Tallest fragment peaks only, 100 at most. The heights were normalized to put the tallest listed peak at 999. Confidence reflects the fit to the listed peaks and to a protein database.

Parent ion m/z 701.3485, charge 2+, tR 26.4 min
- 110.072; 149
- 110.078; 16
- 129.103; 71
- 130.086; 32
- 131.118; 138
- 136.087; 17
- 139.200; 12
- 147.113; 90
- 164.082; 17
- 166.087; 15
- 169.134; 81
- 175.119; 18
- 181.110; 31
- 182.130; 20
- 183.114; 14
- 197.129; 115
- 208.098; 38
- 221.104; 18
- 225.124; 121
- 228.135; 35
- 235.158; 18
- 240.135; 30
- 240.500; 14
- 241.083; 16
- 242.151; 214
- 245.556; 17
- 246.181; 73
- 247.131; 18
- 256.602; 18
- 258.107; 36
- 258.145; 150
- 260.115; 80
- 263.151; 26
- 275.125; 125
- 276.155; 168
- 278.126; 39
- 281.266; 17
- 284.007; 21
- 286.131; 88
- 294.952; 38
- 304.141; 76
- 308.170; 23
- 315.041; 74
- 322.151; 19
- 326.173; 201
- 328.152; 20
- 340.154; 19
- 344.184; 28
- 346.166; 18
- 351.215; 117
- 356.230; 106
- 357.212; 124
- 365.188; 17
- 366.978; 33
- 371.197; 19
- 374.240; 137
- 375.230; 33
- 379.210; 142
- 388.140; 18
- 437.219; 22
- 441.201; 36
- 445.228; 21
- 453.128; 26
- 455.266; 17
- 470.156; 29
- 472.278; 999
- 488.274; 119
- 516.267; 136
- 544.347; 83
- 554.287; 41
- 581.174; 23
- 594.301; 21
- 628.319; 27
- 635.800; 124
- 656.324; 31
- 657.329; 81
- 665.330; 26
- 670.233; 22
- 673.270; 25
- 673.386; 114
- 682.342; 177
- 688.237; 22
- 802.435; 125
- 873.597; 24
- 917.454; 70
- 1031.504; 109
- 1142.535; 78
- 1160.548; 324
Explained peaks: 147.11: y1; 246.18: y2; 374.24: y3; 544.35: y5; 673.39: y6; 802.44: y7; 917.45: y8; 1031.50: y9; 1160.55: y10; 242.15: b2; 371.20: b3; 129.10: y1-H2O; 130.09: y1-NH3; 356.23: y3-H2O; 357.21: y3-NH3; 1142.54: y10-H2O; 635.80: y11-H2O 2+; 225.12: b2-NH3
First choice: IQENDEEAVQVK
Est. probability: 99%
Other contenders: none close
Chemical formula: C58H96N16O24
Calculated monoisotopic mass: 1400.6783 Da
Protein match: 26S proteasome non-ATPase regulatory subunit 11 (PSMD11, O00231)
Residues: 35-46
Precursor neutral mass: 1400.682 Da
Stretches of unproven order: I1-Q2, A8-V9

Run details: Organism: Homo sapiens. How were the ions fragmented? By HCD.